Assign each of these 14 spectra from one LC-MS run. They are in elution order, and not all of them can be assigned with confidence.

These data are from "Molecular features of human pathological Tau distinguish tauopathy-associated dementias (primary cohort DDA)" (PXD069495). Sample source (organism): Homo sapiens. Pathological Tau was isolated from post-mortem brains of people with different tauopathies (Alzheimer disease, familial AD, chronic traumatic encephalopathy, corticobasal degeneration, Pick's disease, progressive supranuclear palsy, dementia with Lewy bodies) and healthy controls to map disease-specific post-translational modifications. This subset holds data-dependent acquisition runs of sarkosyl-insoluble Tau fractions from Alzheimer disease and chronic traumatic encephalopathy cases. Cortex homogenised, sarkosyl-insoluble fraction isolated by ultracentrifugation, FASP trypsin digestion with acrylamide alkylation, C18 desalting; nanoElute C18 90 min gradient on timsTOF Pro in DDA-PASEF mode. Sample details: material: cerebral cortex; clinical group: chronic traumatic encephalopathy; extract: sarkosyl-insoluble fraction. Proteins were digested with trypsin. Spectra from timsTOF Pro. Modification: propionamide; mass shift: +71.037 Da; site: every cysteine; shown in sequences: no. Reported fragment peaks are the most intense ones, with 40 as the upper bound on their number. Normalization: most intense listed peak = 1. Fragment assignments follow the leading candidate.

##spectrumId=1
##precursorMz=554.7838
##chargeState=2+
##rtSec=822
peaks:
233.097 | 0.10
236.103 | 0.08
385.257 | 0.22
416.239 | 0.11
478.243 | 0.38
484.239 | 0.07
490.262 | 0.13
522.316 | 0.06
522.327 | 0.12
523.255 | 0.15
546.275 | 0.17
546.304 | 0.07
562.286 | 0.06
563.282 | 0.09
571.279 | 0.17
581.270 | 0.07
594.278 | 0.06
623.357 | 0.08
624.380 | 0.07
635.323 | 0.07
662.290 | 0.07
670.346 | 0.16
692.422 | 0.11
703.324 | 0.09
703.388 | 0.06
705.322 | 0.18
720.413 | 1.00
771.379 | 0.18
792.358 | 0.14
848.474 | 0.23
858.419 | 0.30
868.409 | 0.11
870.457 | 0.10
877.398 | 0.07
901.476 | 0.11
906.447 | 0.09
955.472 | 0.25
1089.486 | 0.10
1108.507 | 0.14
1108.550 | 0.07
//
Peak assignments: none
Interpretation: no peptide assigned

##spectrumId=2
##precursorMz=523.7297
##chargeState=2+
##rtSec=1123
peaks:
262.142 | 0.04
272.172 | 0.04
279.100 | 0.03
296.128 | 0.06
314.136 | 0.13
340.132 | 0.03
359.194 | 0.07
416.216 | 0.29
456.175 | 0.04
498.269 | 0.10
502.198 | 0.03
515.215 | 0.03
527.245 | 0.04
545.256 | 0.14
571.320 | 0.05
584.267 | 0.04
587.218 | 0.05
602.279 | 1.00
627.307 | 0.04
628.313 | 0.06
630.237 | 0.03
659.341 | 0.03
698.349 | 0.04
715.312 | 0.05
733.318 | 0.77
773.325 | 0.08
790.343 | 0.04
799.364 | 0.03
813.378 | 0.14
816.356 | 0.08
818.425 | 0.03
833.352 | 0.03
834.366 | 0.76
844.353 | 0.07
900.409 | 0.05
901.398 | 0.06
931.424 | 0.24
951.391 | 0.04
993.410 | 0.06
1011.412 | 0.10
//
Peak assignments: none
Interpretation: unknown

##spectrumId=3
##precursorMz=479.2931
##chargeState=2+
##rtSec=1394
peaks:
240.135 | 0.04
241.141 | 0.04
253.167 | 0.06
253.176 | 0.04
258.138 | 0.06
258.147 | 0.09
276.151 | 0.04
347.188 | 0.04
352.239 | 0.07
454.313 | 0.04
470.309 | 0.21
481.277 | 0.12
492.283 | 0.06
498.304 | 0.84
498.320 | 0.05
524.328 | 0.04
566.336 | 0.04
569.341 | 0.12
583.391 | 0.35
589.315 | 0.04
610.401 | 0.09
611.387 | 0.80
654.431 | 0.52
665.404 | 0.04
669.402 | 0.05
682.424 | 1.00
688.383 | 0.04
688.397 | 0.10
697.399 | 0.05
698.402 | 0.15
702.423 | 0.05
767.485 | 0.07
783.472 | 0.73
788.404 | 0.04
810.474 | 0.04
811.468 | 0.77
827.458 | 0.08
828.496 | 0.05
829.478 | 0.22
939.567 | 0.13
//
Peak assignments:
y2 276.151
y3 347.188
y5 589.315
y6 688.383
b4 498.304
b5 611.387
b6 682.424
b7 811.468
y2-H2O 258.147
y7-NH3 827.458
b2-NH3 253.167
b3-NH3 352.239
b4-NH3 481.277
b4-NH3++ 241.141
b6-NH3 665.404
a4 470.309
a5 583.391
a6 654.431
a7 783.472
Interpretation: LRVELAEK
P(correct): 90%
Modifications: none | Molecular formula: C42H76N12O13 | Protein: Myosin-10 (MYH10, P35580) | Residues the ladder does not order: L1-R2

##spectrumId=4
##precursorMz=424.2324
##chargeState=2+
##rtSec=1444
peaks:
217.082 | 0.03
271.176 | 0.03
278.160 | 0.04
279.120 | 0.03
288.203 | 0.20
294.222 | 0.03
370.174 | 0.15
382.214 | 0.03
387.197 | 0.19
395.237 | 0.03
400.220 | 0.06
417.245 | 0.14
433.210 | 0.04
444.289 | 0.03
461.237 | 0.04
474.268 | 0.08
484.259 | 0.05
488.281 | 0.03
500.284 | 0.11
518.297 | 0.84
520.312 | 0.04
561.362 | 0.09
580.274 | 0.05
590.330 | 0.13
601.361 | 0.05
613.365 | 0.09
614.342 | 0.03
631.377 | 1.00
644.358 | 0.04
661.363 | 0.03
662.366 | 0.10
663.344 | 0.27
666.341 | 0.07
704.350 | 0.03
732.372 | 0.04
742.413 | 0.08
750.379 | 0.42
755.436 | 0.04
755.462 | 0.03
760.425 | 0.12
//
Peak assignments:
y2 288.203
y3 417.245
y4 518.297
y5 631.377
y6 760.425
b2 217.082
y2-NH3 271.176
y3-NH3 400.220
y4-H2O 500.284
y5-H2O 613.365
y5-NH3 614.342
y6-H2O 742.413
Interpretation: SEITELR
P(correct): 90%
Modifications: none | Molecular formula: C35H62N10O14 | Residues the ladder does not order: L6-R7

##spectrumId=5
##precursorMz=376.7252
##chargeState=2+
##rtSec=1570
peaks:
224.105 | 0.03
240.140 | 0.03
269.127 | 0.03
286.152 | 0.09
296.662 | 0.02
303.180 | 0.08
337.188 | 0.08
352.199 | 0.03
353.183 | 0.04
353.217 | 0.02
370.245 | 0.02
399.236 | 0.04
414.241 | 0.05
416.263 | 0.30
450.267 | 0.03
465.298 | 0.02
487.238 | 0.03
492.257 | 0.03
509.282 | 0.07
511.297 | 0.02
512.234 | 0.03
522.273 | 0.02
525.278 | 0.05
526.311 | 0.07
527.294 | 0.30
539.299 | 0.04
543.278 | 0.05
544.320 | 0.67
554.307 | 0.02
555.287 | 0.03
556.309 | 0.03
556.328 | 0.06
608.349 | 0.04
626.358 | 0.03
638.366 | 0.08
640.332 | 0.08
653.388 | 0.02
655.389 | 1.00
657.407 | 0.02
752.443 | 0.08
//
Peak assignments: none
Interpretation: unassigned

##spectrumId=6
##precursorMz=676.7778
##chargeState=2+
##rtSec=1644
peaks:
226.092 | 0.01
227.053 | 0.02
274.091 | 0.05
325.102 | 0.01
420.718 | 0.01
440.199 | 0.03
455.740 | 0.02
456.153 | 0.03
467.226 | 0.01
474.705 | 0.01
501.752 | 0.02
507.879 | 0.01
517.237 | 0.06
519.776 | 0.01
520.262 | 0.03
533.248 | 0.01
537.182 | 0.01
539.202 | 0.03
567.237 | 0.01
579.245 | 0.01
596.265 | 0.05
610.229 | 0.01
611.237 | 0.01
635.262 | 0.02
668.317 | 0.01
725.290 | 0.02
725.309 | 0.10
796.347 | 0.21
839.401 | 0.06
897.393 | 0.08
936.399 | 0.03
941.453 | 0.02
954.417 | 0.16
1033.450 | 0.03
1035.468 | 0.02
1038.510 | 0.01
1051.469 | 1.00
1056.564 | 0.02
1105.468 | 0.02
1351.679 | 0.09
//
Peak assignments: none
Interpretation: unassigned

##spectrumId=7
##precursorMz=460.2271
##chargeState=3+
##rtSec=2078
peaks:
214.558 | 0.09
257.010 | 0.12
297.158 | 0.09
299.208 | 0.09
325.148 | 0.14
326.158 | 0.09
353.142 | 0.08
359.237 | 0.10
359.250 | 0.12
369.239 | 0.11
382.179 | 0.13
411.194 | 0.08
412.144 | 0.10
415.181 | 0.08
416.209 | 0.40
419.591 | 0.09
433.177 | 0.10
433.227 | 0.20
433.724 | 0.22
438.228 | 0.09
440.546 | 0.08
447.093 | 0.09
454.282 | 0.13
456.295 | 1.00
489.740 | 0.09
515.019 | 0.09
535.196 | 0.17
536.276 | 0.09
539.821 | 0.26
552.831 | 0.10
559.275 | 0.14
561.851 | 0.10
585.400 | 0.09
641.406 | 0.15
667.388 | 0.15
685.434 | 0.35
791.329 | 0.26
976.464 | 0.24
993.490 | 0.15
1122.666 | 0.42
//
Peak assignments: none
Interpretation: unidentified

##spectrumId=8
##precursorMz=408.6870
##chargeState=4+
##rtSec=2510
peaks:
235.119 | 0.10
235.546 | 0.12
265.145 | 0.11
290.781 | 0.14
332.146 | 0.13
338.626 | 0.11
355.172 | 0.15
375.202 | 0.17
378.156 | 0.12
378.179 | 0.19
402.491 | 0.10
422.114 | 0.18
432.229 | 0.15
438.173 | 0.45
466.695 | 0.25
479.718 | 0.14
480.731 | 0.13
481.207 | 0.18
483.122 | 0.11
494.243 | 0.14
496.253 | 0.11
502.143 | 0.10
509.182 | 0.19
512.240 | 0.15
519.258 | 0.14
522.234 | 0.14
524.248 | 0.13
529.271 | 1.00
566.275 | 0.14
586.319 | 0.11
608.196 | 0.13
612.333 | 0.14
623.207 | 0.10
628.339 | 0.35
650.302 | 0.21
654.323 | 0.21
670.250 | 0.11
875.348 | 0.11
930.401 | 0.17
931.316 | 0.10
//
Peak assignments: none
Interpretation: no peptide assigned

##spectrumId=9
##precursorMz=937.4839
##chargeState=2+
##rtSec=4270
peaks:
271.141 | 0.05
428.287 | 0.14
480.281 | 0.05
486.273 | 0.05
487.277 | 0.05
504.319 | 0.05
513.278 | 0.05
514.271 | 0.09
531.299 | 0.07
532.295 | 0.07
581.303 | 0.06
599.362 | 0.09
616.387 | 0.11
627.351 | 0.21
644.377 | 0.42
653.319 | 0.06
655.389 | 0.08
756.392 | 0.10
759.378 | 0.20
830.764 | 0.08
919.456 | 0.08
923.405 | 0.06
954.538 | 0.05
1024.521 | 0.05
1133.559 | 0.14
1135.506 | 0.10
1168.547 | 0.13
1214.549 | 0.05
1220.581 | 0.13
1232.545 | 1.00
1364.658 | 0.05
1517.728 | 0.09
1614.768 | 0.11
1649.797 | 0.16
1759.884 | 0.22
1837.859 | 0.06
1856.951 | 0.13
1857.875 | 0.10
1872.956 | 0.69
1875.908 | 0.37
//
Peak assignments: none
Interpretation: none found

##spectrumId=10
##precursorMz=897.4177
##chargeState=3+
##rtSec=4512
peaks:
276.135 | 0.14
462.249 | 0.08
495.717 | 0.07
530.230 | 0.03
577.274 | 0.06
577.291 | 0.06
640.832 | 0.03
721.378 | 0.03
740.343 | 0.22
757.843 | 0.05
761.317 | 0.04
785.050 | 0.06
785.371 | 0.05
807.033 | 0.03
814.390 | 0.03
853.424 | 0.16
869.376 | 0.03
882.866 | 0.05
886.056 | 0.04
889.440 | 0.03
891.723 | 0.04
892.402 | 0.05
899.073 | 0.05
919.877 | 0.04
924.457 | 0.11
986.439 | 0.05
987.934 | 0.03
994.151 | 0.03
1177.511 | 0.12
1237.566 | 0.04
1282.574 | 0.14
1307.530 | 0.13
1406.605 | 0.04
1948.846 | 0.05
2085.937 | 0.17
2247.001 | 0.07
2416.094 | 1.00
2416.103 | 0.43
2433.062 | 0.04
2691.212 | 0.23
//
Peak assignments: none
Interpretation: unassigned

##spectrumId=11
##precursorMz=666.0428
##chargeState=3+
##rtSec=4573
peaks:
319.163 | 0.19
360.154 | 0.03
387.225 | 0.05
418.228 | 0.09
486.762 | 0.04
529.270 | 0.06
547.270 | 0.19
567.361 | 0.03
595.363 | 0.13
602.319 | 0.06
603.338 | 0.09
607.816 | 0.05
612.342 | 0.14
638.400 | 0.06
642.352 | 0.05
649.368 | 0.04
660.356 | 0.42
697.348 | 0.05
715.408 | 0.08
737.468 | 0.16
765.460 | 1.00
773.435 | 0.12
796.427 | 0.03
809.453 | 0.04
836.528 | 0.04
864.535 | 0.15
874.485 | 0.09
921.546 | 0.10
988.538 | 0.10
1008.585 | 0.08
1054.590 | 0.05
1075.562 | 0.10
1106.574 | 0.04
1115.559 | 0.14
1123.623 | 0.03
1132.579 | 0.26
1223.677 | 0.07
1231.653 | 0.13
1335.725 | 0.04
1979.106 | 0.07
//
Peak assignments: none
Interpretation: unidentified

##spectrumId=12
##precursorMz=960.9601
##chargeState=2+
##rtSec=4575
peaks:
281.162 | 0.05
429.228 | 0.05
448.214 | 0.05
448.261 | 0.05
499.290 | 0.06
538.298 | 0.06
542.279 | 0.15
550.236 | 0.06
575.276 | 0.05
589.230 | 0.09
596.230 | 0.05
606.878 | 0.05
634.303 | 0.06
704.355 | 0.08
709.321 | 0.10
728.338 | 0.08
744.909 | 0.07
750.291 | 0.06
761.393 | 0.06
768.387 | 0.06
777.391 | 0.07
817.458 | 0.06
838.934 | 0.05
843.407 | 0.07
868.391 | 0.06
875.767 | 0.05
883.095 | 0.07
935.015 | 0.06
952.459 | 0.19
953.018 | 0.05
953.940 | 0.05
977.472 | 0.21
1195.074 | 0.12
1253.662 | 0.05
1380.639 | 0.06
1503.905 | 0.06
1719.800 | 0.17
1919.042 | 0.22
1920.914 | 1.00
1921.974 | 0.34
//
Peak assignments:
y7 761.393
y9 977.472
b5 542.279
y3-H2O 429.228
precursor-NH3++ 952.459
precursor 1920.914
Interpretation: EALDISDSISESGGLNWK
P(correct): 60%

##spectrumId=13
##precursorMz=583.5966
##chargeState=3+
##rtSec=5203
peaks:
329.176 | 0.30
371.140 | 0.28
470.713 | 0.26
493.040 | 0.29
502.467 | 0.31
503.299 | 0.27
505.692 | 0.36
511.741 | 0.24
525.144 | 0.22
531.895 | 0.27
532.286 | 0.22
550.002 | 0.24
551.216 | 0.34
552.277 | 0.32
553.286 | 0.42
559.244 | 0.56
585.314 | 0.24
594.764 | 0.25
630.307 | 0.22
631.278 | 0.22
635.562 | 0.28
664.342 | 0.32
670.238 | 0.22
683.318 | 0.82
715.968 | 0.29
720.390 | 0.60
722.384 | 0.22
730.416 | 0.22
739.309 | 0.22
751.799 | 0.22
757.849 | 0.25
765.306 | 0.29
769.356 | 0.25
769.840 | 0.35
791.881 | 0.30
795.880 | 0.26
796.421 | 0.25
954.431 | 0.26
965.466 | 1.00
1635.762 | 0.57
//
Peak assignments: none
Interpretation: no peptide assigned

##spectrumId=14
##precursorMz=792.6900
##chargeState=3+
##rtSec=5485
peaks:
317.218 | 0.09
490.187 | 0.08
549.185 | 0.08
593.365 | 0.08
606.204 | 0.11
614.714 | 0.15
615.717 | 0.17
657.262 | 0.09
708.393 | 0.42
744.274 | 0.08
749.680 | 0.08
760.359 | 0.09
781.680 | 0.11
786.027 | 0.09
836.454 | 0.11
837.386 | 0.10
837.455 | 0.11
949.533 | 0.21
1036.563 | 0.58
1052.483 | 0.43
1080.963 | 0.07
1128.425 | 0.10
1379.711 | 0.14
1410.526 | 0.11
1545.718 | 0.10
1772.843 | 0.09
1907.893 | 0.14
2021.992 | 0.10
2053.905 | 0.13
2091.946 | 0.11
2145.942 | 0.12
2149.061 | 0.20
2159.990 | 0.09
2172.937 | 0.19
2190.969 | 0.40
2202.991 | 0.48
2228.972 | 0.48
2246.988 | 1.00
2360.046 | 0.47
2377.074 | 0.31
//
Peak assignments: none
Interpretation: no peptide assigned